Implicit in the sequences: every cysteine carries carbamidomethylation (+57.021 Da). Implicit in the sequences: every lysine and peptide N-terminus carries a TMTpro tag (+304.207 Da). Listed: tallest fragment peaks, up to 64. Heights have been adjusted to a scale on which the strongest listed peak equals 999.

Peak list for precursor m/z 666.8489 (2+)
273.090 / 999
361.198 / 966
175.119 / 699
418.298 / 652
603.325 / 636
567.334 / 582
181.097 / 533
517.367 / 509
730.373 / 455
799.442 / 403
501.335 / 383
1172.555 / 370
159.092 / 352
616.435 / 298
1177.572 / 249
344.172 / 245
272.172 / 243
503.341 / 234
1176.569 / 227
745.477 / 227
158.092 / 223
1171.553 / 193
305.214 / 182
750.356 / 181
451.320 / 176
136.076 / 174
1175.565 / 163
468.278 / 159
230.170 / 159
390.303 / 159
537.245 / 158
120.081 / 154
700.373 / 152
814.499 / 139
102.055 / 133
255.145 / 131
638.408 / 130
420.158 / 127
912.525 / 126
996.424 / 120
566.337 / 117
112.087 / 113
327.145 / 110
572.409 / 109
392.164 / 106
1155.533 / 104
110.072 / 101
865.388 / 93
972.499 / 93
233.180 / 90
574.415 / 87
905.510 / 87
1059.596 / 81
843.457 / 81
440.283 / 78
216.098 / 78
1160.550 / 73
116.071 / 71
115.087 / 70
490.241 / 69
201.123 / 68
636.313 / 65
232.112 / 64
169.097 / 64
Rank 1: YFDIEWR - 0.98
Modified residues: only the fixed ones
Theoretical neutral mass: 1331.6835 Da
Error: -0.2 ppm
Share of listed intensity explained: 33%
Cleavages seen: 5 of 6
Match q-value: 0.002
Protein match: Fascin (FSCN1, Q16658)
Taxon: Homo sapiens
Cleavage: one end was not made by the enzyme
Residues whose order the peaks leave open: F2-D3
Identified fragments: 361.198: y2+, 175.119: y1+, 603.325: y4+, 730.373: b3+, 159.092: imm. W, 344.172: y2-NH3+, 158.092: y1-NH3+, 305.214: intact tag, 136.076: imm. Y, 468.278: b1+, 120.081: imm. F, 102.055: imm. E, 112.087: imm. R-NH3, 972.499: b5+, 843.457: b4+, 440.283: a1+, 490.241: y3+

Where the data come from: Sample organism: Homo sapiens. For digestion, trypsin was used. Instrument and fragmentation method: Q Exactive, HCD.